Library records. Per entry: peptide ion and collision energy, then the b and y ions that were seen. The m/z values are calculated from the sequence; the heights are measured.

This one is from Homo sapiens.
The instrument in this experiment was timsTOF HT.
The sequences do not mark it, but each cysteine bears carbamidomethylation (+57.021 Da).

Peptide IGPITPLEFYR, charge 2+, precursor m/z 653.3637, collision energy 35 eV
(268.166 164) [b3+]
(381.250 320) [b4+]
(482.297 266) [b5+]
(485.251 119) [y3+]
(614.293 95) [y4+]
(727.377 170) [y5+]
(824.430 999) [y6+]
(925.478 164) [y7+]
(1038.562 273) [y8+]
(1135.615 249) [y9+]
(1192.636 239) [y10+]

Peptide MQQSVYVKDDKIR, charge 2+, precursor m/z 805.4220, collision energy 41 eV
(260.106 529) [b2+]
(388.165 529) [b3+]
(416.298 509) [y3+]
(574.265 559) [b5+]
(646.352 999) [y5+]
(774.447 529) [y6+]
(873.515 500) [y7+]
(1036.579 699) [y8+]
(1135.647 579) [y9+]
(1194.546 330) [b10+]

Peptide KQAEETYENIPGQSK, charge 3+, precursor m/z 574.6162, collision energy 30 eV
(362.203 999) [y3+]
(419.225 416) [y4+]
(457.241 540) [b4+]
(516.278 416) [y5+]
(586.283 372) [b5+]
(629.362 571) [y6+]
(687.331 391) [b6+]
(743.405 465) [y7+]
(850.394 366) [b7+]
(872.447 205) [y8+]
(979.437 341) [b8+]
(1093.480 192) [b9+]
(1206.564 285) [b10+]

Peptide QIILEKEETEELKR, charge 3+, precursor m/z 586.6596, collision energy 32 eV
(242.150 366) [b2+]
(355.234 158) [b3+]
(416.298 171) [y3+]
(452.740 264) [y7++]
(517.262 287) [y8++]
(545.341 177) [y4+]
(581.309 999) [y9++]
(607.319 208) [b10++]
(645.830 203) [y10++]
(674.383 398) [y5+]
(702.372 527) [y11++]
(758.914 258) [y12++]
(775.431 556) [y6+]
(815.457 187) [y13++]
(904.473 153) [y7+]
(983.541 219) [b8+]
(1033.516 177) [y8+]
(1161.611 121) [y9+]

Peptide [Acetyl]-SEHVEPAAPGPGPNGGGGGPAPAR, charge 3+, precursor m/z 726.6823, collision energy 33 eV
(343.209 350) [y3+]
(396.151 148) [b3+]
(414.246 387) [y4+]
(432.198 297) [b8++]
(495.220 175) [b4+]
(504.254 760) [y12++]
(511.299 132) [y5+]
(557.762 408) [b11++]
(568.320 127) [y6+]
(581.292 244) [y14++]
(609.802 315) [y15++]
(624.262 323) [b5+]
(625.342 241) [y7+]
(658.329 162) [y16++]
(682.363 98) [y8+]
(693.847 204) [y17++]
(721.315 265) [b6+]
(739.385 117) [y9+]
(777.892 125) [y19++]
(792.352 172) [b7+]
(796.406 209) [y10+]
(863.389 999) [b8+]
(910.449 204) [y11+]
(960.442 127) [b9+]
(960.477 77) [y22++]
(1007.502 74) [y12+]
(1017.464 122) [b10+]
(1064.523 135) [y13+]
(1171.538 74) [b12+]
(1218.597 87) [y15+]
(1315.650 109) [y16+]

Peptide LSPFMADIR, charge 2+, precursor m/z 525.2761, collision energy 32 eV
(288.203 308) [y2+]
(474.267 392) [y4+]
(605.308 999) [y5+]
(647.322 560) [b6+]
(752.376 570) [y6+]
(762.349 588) [b7+]
(849.429 504) [y7+]
(936.461 252) [y8+]

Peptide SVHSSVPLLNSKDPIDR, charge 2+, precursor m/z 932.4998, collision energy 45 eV
(324.167 912) [b3+]
(411.199 248) [b4+]
(498.231 999) [b5+]
(500.283 275) [y4+]
(597.299 623) [b6+]
(944.480 912) [y8+]
(1267.700 449) [y11+]
(1364.717 248) [b13+]